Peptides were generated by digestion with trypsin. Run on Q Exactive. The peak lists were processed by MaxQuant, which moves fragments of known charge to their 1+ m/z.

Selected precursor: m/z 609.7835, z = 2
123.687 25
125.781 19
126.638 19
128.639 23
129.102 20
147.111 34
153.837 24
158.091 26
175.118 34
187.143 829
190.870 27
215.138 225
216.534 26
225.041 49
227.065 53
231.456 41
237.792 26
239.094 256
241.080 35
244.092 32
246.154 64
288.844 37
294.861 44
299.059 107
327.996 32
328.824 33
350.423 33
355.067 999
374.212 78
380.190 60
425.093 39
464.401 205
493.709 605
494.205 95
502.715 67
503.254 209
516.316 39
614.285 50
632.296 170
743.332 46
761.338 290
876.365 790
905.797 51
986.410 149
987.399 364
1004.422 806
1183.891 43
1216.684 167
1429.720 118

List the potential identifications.
TLQDEEEQAR, probability 99%

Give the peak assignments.
a(2) 187.143, y(8) 1004.422, y(7) 876.365, y(8)-H2O 2+ 493.709, y(8)-NH3 987.399, y(6) 761.338, b(2) 215.138, y(4) 503.254, y(5) 632.296, y(8)-H2O 986.410, y(8)-NH3 2+ 494.205, y(3) 374.212, y(8) 2+ 502.715, y(2) 246.154, y(5)-H2O 614.285, y(6)-H2O 743.332, y(1) 175.118, int QD 244.092, y(1)-NH3 158.091

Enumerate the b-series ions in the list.
b2.

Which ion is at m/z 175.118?
For m/z 175.118, the assignment is y(1): the last residue (R), charge 1+.

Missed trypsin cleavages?
None were missed.

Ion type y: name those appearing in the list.
y1, y2, y3, y4, y5, y6, y7 and y8.